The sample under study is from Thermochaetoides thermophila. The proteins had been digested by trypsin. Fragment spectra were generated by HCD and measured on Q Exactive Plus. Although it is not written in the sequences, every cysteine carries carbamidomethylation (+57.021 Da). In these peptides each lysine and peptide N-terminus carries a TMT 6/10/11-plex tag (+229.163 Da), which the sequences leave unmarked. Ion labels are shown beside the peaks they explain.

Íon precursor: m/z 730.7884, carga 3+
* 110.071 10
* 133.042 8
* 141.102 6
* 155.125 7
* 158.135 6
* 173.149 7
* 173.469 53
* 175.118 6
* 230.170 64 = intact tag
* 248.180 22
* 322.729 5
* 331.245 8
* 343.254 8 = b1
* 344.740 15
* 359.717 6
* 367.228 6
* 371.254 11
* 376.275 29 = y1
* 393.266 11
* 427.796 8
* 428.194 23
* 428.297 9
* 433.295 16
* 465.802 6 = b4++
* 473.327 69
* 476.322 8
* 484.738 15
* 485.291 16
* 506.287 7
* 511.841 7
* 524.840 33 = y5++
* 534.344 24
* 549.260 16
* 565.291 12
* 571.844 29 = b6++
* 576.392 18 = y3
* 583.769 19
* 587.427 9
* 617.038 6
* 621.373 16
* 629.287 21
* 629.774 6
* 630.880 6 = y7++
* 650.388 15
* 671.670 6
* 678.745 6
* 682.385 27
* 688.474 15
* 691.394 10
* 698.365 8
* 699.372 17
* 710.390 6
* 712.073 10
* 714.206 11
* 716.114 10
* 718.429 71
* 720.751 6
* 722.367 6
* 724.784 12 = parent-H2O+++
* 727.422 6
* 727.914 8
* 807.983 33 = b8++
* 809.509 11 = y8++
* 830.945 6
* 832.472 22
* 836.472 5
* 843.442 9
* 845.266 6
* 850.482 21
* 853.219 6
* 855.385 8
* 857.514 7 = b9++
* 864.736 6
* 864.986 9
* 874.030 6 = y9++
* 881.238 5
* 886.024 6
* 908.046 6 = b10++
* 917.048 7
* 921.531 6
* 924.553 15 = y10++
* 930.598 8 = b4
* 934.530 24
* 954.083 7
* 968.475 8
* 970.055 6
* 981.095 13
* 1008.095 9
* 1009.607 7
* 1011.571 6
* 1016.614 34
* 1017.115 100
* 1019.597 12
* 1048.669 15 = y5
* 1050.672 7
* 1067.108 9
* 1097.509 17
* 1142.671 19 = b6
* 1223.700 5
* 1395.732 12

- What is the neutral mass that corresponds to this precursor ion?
  The neutral mass is 2189.343 Da, from (m/z − 1.00728) × 3.

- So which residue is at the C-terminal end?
  Residue: lysine (K).

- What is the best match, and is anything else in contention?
  LTEKPDKDVTK
Certainty: almost certain, 99%
Likely co-fragmented peptide: HM(ox)DPELECVNPSTGK (3+), giving y2 (433.30), y3 (534.34), y4 (621.37), b3 (629.29), y5 (718.43), y6 (832.47), b5 (855.39), b6 (968.48), b7 (1097.51)